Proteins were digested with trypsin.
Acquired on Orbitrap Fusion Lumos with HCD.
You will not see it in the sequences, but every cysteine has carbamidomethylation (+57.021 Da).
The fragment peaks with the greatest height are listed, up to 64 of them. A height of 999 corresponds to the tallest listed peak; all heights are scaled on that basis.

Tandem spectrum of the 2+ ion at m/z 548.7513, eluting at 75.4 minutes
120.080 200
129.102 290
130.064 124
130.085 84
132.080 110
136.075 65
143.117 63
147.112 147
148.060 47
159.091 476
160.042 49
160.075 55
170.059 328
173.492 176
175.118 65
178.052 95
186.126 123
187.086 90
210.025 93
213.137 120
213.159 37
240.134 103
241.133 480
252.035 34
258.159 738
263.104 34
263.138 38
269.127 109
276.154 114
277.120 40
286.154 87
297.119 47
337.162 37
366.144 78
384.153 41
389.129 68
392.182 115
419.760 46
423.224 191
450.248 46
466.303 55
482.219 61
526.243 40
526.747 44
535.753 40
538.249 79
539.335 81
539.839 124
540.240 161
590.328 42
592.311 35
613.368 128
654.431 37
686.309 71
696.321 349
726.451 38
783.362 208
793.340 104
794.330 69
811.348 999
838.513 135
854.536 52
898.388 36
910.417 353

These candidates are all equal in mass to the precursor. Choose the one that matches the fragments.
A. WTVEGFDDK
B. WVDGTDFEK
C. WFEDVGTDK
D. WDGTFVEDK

B. In terms of matched b and y ions, the counts are 2 for A, 8 for B, 2 for C and 2 for D.

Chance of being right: 0.99
Identified fragments: 147.112 y_1, 276.154 y_2, 423.224 y_3, 538.249 y_4, 696.321 y_6, 811.348 y_7, 910.417 y_8, 286.154 b_2, 129.102 y_1-H2O, 130.085 y_1-NH3, 793.340 y_7-H2O, 794.330 y_7-NH3, 258.159 a_2, 540.240 parent-NH3 2+, 263.104 internal-DF, 277.120 internal-FE, 389.129 internal-DGTD, 120.080 immonium F, 159.091 immonium W